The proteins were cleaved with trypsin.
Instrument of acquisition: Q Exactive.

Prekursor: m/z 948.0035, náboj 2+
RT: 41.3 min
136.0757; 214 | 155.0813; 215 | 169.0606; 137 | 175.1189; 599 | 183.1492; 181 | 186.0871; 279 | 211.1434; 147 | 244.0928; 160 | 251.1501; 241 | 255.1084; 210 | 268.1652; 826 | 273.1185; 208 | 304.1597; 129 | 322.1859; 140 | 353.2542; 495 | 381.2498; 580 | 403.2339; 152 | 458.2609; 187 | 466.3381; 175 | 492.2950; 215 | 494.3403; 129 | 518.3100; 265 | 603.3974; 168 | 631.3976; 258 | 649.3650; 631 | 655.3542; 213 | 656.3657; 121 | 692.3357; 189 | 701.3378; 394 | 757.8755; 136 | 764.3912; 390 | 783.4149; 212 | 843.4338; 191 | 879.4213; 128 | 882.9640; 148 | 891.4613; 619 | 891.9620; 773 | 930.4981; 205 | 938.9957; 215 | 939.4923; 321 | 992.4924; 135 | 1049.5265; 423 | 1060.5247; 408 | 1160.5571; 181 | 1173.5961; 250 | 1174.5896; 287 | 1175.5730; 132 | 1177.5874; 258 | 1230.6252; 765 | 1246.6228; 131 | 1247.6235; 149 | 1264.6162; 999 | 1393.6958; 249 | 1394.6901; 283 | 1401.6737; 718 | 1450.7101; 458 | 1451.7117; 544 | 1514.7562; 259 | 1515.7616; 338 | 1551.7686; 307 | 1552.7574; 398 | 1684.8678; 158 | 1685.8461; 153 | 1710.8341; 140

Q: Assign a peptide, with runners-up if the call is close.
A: IPGILHSQGLDDFVVER
Assignment confidence: 0.99

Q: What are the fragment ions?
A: 175.1189 is y1 +R; 304.1597 is y2 +E; 403.2339 is y3 +V; 649.3650 is y5 +FV; 764.3912 is y6 +D; 879.4213 is y7 +D; 992.4924 is y8 +L; 1049.5265 is y9 +G; 1177.5874 is y10 +Q; 1264.6162 is y11 +S; 1401.6737 is y12 +H; 701.3378 is y12++; 1514.7562 is y13 +L; 757.8755 is y13++; 1684.8678 is y15 +GI; 891.4613 is y16++ +P; 211.1434 is b2 +IP; 268.1652 is b3 +G; 381.2498 is b4 +I; 494.3403 is b5 +L; 631.3976 is b6 +H; 1393.6958 is b13; 1160.5571 is y10-NH3; 692.3357 is y12-H2O++; 183.1492 is a2; 353.2542 is a4; 466.3381 is a5; 603.3974 is a6; 938.9957 is p-H2O++; 939.4923 is p-NH3++; 155.0813 is internal PG; 186.0871 is internal QG; 251.1501 is internal LH; 255.1084 is internal SQG-H2O; 273.1185 is internal SQG; 518.3100 is internal PGILH; 891.9620 is y16++ 13C; 1394.6901 is b13 13C; 1515.7616 is y13 13C

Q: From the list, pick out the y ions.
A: y1, y2, y3, y5, y6, y7, y8, y9, y10, y11, y12, y13, y15 and y16.